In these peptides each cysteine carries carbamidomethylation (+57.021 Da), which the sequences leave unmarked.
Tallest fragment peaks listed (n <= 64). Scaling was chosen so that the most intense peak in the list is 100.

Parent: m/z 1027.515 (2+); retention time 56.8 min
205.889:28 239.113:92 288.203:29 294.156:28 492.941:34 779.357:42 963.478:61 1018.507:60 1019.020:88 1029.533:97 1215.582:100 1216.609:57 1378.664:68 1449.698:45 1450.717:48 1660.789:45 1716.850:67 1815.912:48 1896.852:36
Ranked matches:
1) HTVGPIAYGEPSASQAAELR (0.90)
Intensity explained: 56%; Backbone bonds with an ion: 7 of 19; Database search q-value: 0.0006; Source protein: ADP-ribose glycohydrolase MACROD1 (MACROD1, Q9BQ69); Residues: 225-244; Taxon: Homo sapiens; Measured neutral mass: 2053.015 Da; Cleavage: one end was not made by the enzyme
Fragment ions: 288.203 = y2 | 1029.533 = y10 | 1215.582 = y12 | 1378.664 = y13 | 1449.698 = y14 | 1716.850 = y17 | 1815.912 = y18 | 239.113 = b2 | 1018.507 = parent-18^2+

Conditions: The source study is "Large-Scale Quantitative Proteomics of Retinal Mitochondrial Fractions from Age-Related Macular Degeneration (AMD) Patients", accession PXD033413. Organism of origin: Homo sapiens. Label-free quantitative proteomics of organelle (mitochondria)-enriched fractions of retinal pigment epithelium from human donor eyes, comparing donors without AMD (Minnesota Grading System stage 1) with donors with early AMD (stage 2). The aim is to find dysregulation of the RPE mitochondrial proteome during the transition from healthy aging to early AMD. Sample details: material: retinal pigment epithelium, organelle-enriched fraction; clinical group: early AMD (Minnesota Grading System stage 2). The sample was digested using trypsin. The instrument in this experiment was Orbitrap Fusion Lumos.